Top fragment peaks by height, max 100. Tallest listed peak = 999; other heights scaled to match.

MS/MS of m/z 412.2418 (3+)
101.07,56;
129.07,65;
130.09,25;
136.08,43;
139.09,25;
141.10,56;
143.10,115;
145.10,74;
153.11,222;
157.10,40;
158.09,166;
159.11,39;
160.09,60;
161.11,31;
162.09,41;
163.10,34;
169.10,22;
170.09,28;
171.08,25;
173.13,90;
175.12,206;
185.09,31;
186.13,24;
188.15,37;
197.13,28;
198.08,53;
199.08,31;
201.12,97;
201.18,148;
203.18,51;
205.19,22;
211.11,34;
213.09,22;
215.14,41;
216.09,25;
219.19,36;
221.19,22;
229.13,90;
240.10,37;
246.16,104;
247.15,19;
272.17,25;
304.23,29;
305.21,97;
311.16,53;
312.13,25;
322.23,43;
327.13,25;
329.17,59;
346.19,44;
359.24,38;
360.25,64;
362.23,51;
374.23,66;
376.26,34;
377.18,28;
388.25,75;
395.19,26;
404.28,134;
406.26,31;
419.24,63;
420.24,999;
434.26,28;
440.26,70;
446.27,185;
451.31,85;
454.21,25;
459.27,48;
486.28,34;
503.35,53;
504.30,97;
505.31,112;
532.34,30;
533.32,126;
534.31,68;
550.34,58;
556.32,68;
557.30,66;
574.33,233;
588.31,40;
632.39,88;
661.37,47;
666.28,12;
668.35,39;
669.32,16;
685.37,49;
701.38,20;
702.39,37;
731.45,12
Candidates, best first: {"[+304.2054]-DLQQSIAR": "99%"}
Modifications: an iTRAQ 8-plex tag on the N-terminus | Precursor mass error: +4.2 ppm | Share of listed intensity explained: 39% | Neutral mass: 1233.704 Da
Annotation:
| m/z | ion |
|---|---|
| 101.07 | immonium Q |
| 175.12 | y(1) |
| 229.13 | y(2)-NH3 |
| 246.16 | y(2) |
| 305.21 | whole tag |
| 359.24 | y(3) |
| 420.24 | b(1) |
| 446.27 | y(4) |
| 533.32 | b(2) |
| 556.32 | y(5)-H2O |
| 557.30 | y(5)-NH3 |
| 574.33 | y(5) |
| 661.37 | b(3) |
| 685.37 | y(6)-NH3 |
| 702.39 | y(6) |

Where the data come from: Sample source (organism): Homo sapiens. Conditions of this sample: strain: Calu-3; material: cells. The protein sample was treated with trypsin for digestion. MS instrument: TripleTOF 5600.